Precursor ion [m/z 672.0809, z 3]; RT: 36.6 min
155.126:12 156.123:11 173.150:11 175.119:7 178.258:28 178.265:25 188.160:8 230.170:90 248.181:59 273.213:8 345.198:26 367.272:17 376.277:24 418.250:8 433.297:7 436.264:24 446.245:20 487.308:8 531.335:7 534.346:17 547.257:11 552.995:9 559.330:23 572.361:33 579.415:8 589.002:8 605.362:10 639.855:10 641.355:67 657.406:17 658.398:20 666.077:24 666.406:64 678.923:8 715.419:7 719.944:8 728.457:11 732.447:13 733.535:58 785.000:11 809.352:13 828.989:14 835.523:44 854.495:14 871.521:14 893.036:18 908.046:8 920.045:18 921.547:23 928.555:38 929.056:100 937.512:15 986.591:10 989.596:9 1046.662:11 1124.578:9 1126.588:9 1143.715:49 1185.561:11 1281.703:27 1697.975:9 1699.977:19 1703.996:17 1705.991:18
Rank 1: [+229.1629]-DTIVGRPPTDK[+229.1629]K[+229.1629] - 0.99
Elemental formula: C81[13C]12H159N20[15N]3O25; Monoisotopic mass: 2013.2191 Da; Mass error: +0.9 ppm; Matched intensity: 52%; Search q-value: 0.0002; From protein: Atlastin GTPase 3 (Atl3, A0A8C2QK54); Organism: Cricetulus griseus
Peak identities: 230.170 = whole tag; 345.198 = b1; 367.272 = y2 2+; 376.277 = y1; 418.250 = a2; 436.264 = b6 2+; 446.245 = b2; 531.335 = a3; 559.330 = b3; 572.361 = y6 2+; 641.355 = b10 2+; 658.398 = b4; 666.077 = precursor-H2O 3+; 666.406 = precursor-NH3 3+; 678.923 = y8 2+; 715.419 = b5; 719.944 = y9-NH3 2+; 728.457 = y9 2+; 733.535 = y2; 785.000 = y10 2+; 835.523 = y11 2+; 854.495 = b6-NH3; 871.521 = b6; 1046.662 = y5; 1143.715 = y6; 1281.703 = b10

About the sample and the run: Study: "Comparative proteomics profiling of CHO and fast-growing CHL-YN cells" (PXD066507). Species: Cricetulus griseus. Sample conditions: tmt channels: CHO-K1-IgG cells, CHL-YN-IgG cells, lung tissue (triplicates); fraction: 12. enzyme=trypsin. The instrument was Orbitrap Fusion Lumos, and the fragmentation method was HCD.